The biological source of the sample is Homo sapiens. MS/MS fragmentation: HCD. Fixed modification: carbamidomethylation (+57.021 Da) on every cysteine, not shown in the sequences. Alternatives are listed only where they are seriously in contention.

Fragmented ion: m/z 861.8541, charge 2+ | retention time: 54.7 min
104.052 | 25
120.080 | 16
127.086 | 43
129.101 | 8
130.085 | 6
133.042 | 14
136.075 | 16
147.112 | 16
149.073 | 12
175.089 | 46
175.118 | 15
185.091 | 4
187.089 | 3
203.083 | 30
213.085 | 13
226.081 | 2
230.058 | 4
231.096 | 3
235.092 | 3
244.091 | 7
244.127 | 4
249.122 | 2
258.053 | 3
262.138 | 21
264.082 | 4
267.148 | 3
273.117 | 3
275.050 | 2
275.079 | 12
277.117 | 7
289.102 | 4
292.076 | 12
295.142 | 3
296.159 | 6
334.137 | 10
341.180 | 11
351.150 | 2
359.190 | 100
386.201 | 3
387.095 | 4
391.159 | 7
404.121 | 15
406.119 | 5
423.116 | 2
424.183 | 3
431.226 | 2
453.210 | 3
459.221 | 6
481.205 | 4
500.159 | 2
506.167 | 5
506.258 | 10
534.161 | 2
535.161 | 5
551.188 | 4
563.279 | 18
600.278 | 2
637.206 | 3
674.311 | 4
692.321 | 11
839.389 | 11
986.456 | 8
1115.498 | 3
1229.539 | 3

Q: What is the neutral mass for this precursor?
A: 1721.694 Da, calculated as (m/z − 1.00728) × 2.

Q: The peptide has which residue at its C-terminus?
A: Lysine, symbol K.

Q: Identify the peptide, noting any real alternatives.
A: AMMCNEFFEGFPDK, very strong

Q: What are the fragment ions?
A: 147.112 = y1; 262.138 = y2; 359.190 = y3; 506.258 = y4; 563.279 = y5; 692.321 = y6; 839.389 = y7; 986.456 = y8; 1115.498 = y9; 1229.539 = y10; 203.083 = b2; 129.101 = y1-H2O; 130.085 = y1-NH3; 244.127 = y2-H2O; 341.180 = y3-H2O; 674.311 = y6-H2O; 175.089 = a2; 185.091 = PD-CO internal; 213.085 = PD internal; 226.081 = NE-H2O internal; 244.091 = NE internal; 249.122 = EF-CO internal; 264.082 = MC-CO internal; 267.148 = FF-CO internal; 275.079 = CN internal; 277.117 = EF internal; 292.076 = MC internal; 295.142 = FF internal; 334.137 = FEG internal; 391.159 = NEF internal; 404.121 = CNE internal; 406.119 = MCN internal; 423.116 = MMC internal; 424.183 = EFF internal; 481.205 = FFEG internal; 535.161 = MCNE internal; 551.188 = CNEF internal; 104.052 = imm(M); 120.080 = imm(F); 133.042 = imm(C(cam))